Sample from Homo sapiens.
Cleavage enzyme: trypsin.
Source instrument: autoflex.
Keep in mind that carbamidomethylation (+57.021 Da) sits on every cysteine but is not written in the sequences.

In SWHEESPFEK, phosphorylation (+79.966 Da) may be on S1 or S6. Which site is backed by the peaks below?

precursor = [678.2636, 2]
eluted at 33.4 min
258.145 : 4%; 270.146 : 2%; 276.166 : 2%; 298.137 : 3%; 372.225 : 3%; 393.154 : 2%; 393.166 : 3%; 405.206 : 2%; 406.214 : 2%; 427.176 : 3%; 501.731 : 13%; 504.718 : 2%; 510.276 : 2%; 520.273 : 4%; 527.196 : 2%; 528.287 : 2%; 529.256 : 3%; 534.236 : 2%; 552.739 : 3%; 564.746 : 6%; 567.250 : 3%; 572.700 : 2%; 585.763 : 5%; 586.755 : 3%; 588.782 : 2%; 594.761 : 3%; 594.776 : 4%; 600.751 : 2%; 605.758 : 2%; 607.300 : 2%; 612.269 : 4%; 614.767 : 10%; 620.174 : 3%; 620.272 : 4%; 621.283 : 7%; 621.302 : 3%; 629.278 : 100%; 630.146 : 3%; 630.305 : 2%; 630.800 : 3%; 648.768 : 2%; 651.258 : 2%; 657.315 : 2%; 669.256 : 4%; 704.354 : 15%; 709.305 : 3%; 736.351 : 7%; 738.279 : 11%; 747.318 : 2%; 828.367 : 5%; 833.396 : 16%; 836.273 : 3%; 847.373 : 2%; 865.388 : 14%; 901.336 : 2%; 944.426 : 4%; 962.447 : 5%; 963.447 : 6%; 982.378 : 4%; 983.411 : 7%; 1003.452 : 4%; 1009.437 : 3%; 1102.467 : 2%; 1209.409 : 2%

The modification sits at S1, so the peptide is S(+79.97)WHEESPFEK. Take y8++ at 501.731, y6 at 736.351 and y7 at 865.388: this evidence fits S1 and not S6.

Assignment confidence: secure, 99%
Matched peaks: y4 (520.273), y5 +S (607.300), y6 +E (736.351), y7 +E (865.388), y8++ +H (501.731), y9++ +W (594.776), b4 (620.174), b6 +ES (836.273), b9 +PFE (1209.409), y2-H2O (258.145), y3-H2O (405.206), y7-H2O (847.373), y9-H2O++ (585.763), b3-H3PO4 (393.166), b5-H3PO4 (651.258), b6-H3PO4 (738.279), parent-H3PO4++ (629.278), parent-H2O++ (669.256)